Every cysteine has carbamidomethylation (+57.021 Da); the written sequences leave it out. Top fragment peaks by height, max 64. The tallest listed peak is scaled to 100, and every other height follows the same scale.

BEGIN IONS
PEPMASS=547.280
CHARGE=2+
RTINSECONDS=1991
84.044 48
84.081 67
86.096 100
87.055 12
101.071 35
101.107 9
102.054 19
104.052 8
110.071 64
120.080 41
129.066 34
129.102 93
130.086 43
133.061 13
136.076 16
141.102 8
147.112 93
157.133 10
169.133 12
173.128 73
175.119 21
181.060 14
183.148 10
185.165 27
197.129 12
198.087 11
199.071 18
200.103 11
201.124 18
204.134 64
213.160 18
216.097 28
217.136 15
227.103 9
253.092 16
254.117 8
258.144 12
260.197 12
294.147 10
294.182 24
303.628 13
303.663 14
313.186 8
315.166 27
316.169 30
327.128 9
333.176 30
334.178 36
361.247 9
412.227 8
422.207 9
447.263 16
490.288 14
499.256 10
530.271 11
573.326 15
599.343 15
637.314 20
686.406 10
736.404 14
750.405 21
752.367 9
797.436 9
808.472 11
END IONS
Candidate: TNQLM(+15.99)ETLK - confident
Calculated mass: 1092.5485 Da
Explained intensity: 44%
Bonds covered: 6 of 8
Organism: Homo sapiens
Measured neutral mass: 1092.545 Da
Peak assignments: y1 (147.112), y2 (260.197), y3 (361.247), y4 (490.288), y6 (750.405), b2 (216.097), y1-H2O (129.102), y1-NH3 (130.086), y5-CH4SO (573.326), y6-CH4SO (686.406), b2-H2O (198.087), b2-NH3 (199.071), b3-NH3 (327.128), immonium E-H2O (84.044), immonium K-NH3 (84.081), immonium L/I (86.096), immonium N (87.055), immonium Q (101.071), immonium K (101.107), immonium E (102.054), immonium M (104.052)

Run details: The study covers Caenorhabditis elegans and Homo sapiens. Proteolysis was carried out with trypsin. Note that the data were acquired on Q Exactive HF with HCD fragmentation.